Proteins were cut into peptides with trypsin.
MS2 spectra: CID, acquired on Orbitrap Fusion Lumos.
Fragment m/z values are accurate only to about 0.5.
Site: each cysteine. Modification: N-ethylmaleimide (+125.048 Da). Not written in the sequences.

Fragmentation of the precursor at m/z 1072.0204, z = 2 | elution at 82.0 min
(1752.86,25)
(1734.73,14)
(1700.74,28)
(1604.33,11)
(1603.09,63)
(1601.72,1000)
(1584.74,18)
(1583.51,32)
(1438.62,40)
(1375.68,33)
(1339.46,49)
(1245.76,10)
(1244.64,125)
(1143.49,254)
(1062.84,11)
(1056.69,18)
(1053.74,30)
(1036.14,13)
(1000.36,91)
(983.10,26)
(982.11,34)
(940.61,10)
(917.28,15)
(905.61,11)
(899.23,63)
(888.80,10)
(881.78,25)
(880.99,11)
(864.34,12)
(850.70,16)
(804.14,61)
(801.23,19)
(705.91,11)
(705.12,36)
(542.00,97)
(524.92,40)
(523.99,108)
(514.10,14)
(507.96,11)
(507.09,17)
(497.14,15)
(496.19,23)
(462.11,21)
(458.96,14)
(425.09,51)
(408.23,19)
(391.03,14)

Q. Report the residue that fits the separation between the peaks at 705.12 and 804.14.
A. The two peaks differ by 99.02; this matches valine (V), residue mass 99.07.

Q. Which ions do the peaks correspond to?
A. 705.12 y6, 804.14 y7, 1143.49 y10, 1244.64 y11, 1375.68 y12, 1601.72 y14, 1700.74 y15, 542.00 b5, 899.23 b8, 1000.36 b9, 1339.46 b12, 1438.62 b13, 1752.86 b16, 1583.51 y14-H2O, 425.09 b4-H2O, 523.99 b5-H2O or y9++, 1245.76 y11 isotope

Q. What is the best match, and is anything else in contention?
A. EGQQVPEMTPEIVNSISER
Confidence: 0.99
Alternatives: none close

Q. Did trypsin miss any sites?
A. There are none.